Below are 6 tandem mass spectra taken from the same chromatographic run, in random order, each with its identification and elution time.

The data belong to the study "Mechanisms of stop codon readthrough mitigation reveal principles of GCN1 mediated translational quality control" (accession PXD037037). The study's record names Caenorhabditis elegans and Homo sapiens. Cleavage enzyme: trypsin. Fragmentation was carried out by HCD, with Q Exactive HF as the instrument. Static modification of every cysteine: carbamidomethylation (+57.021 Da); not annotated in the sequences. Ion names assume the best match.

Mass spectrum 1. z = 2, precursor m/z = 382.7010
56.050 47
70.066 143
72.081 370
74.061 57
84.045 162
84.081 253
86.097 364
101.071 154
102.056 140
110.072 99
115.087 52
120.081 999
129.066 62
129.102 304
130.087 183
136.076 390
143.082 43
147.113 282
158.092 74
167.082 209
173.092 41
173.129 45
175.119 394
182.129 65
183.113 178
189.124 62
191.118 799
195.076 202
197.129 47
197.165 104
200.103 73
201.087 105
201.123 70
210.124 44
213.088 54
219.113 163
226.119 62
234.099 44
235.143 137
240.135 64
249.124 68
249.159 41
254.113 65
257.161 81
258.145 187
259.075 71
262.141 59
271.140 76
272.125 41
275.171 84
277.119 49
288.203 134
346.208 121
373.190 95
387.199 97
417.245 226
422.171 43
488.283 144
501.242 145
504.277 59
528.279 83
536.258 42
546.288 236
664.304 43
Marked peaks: [(147.11, "y1+ +K"), (275.17, "y2+ +Q"), (346.21, "y3+ +A"), (417.25, "y4+ +A"), (546.29, "y5+ +E"), (219.11, "b2+ +AF"), (129.10, "y1-H2O+"), (130.09, "y1-NH3+"), (257.16, "y2-H2O+"), (258.15, "y2-NH3+"), (528.28, "y5-H2O+"), (191.12, "a2+"), (254.11, "internal EAA-H2O"), (271.14, "internal AAQ"), (272.13, "internal EAA"), (84.05, "E-H2O immonium"), (84.08, "K-NH3 immonium"), (101.07, "Q immonium"), (102.06, "E immonium"), (120.08, "F immonium")]
First choice: AFEAAQK
Certainty: very high, 99%
Recorded at 14.8 min

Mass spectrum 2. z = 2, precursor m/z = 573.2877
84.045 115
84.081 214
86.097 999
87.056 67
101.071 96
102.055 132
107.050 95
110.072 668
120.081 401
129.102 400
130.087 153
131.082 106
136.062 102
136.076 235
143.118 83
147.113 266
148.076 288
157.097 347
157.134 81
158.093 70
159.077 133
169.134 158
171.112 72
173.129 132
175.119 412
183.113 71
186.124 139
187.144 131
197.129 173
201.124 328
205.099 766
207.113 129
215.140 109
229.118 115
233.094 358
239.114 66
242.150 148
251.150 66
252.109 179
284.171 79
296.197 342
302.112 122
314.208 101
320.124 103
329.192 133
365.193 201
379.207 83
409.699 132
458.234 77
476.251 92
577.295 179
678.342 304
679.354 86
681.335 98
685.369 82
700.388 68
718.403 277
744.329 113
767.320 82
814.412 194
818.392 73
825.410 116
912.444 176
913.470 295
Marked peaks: [(175.12, "y1+ +R"), (329.19, "y3+ +GP"), (458.23, "y4+ +E"), (685.37, "y6+ +NI"), (814.41, "y7+ +E"), (913.47, "y8+ +V"), (233.09, "b2+ +TM"), (158.09, "y1-NH3+"), (205.10, "a2+"), (84.05, "E-H2O immonium"), (86.10, "L/I immonium"), (87.06, "N immonium"), (102.06, "E immonium")]
First choice: TMVENIEGPR
Certainty: very high, 98%
Recorded at 60.5 min

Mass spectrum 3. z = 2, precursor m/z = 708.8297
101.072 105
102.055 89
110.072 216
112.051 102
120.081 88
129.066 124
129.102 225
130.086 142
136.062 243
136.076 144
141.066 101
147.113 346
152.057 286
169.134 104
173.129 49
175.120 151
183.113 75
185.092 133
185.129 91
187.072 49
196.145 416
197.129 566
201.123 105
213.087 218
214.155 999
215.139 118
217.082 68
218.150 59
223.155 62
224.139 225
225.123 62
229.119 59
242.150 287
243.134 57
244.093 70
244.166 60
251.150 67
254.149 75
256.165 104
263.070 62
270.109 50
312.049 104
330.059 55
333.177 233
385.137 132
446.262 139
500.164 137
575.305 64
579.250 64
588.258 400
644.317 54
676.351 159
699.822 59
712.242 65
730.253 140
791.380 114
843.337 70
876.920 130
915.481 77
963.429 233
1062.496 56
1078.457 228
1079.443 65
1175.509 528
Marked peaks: [(147.11, "y1+ +K"), (333.18, "y3+ +GE"), (446.26, "y4+ +I"), (575.31, "y5+ +E"), (676.35, "y6+ +T"), (791.38, "y7+ +D"), (963.43, "y9+ +GD"), (1078.46, "y10+ +D"), (1175.51, "y11+ +P"), (588.26, "y11++"), (242.15, "b2+ +QL"), (129.10, "y1-H2O+"), (130.09, "y1-NH3+"), (579.25, "y11-H2O++"), (224.14, "b2-H2O+"), (225.12, "b2-NH3+"), (101.07, "a1+"), (214.16, "a2+"), (699.82, "prec-H2O++"), (185.09, "internal PD-CO"), (187.07, "internal GE"), (213.09, "internal PD"), (215.14, "internal EI-CO"), (217.08, "internal DT"), (243.13, "internal EI"), (270.11, "internal PDG"), (385.14, "internal PDGD"), (500.16, "internal PDGDD"), (102.06, "E immonium")]
First choice: QLPDGDDTEIGEK
Certainty: very high, 99%
Recorded at 57.6 min

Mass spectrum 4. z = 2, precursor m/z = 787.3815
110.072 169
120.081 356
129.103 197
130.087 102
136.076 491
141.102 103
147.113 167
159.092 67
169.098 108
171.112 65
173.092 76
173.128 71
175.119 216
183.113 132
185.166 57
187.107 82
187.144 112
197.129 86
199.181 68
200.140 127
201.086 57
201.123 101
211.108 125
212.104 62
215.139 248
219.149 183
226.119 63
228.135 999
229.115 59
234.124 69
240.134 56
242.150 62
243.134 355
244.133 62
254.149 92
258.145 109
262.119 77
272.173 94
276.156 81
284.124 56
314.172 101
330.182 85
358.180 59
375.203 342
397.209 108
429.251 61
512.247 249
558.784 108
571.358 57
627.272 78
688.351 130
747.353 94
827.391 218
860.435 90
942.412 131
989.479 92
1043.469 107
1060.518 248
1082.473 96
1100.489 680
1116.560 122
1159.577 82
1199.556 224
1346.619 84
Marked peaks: [(175.12, "y1+ +R"), (512.25, "y4+ +SYS"), (627.27, "y5+ +D"), (827.39, "y7+ +SI"), (942.41, "y8+ +D"), (1043.47, "y9+ +T"), (1100.49, "y10+ +G"), (1199.56, "y11+ +V"), (1346.62, "y12+ +F"), (228.14, "b2+ +LN"), (375.20, "b3+ +F"), (1082.47, "y10-H2O+"), (211.11, "b2-NH3+"), (358.18, "b3-NH3+"), (200.14, "a2+"), (173.13, "internal SI-CO"), (183.11, "internal SI-H2O"), (201.12, "internal SI"), (234.12, "internal NF-CO"), (240.13, "internal VGT-H2O"), (258.15, "internal VGT"), (262.12, "internal NF"), (120.08, "F immonium"), (136.08, "Y immonium")]
First choice: LNFVGTDSIDSYSR
Certainty: very high, 99%
Looks chimeric with: LEATVAEINDELEK (2+, m/z 787.40): y1+ 147.11, b2+ 243.13, y2+ 276.16, b3+ 314.17, y6+ 747.35, y7+ 860.44, y8+ 989.48, y9+ 1060.52
Recorded at 107.6 min

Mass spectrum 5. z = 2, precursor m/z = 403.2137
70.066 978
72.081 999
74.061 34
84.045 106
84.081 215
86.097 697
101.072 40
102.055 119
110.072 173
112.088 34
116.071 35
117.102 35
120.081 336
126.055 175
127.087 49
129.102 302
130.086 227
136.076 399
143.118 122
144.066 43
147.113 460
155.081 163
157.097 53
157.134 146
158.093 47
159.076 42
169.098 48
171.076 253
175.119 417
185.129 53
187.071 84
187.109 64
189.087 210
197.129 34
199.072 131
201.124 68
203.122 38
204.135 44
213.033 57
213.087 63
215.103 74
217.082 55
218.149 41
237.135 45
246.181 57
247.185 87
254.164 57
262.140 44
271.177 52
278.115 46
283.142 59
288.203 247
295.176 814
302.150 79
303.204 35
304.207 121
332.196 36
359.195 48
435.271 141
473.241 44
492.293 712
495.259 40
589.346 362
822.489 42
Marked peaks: [(175.12, "y1+ +R"), (288.20, "y2+ +L"), (435.27, "y3+ +F"), (492.29, "y4+ +G"), (589.35, "y5+ +P"), (295.18, "y5++"), (217.08, "b2+ +ES"), (158.09, "y1-NH3+"), (271.18, "y2-NH3+"), (199.07, "b2-H2O+"), (102.06, "a1+"), (189.09, "a2+"), (127.09, "internal PG-CO"), (155.08, "internal PG"), (302.15, "internal PGF"), (70.07, "P immonium"), (84.05, "E-H2O immonium"), (86.10, "L/I immonium"), (112.09, "R-NH3 immonium"), (120.08, "F immonium")]
First choice: ESPGFLR
Certainty: very high, 98%
Recorded at 52.5 min

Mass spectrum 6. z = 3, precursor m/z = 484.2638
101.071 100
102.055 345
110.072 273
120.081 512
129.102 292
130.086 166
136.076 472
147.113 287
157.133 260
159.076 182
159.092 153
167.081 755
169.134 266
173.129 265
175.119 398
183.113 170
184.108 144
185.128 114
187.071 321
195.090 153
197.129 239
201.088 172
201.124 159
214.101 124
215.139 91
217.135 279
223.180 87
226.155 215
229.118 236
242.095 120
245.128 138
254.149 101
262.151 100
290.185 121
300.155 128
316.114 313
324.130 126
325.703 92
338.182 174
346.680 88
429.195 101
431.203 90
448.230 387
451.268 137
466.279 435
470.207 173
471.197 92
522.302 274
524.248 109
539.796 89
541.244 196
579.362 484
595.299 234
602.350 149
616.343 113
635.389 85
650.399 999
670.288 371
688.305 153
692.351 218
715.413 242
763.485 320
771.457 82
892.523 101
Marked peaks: [(147.11, "y1+ +K"), (466.28, "y3+ +YR"), (579.36, "y4+ +I"), (290.19, "y4++"), (650.40, "y5+ +A"), (325.70, "y5++"), (763.49, "y6+ +I"), (892.52, "y7+ +E"), (539.80, "y9++ +DA"), (688.31, "b6+"), (129.10, "y1-H2O+"), (130.09, "y1-NH3+"), (242.10, "b2-H2O+"), (470.21, "b4-H2O+"), (471.20, "b4-NH3+"), (541.24, "b5-H2O+"), (670.29, "b6-H2O+"), (101.07, "a1+"), (300.16, "internal LDA"), (316.11, "internal DAE"), (429.20, "internal LDAE"), (102.06, "E immonium"), (136.08, "Y immonium")]
First choice: QMLDAEIAIYRK
Certainty: very high, 99%
Recorded at 96.6 min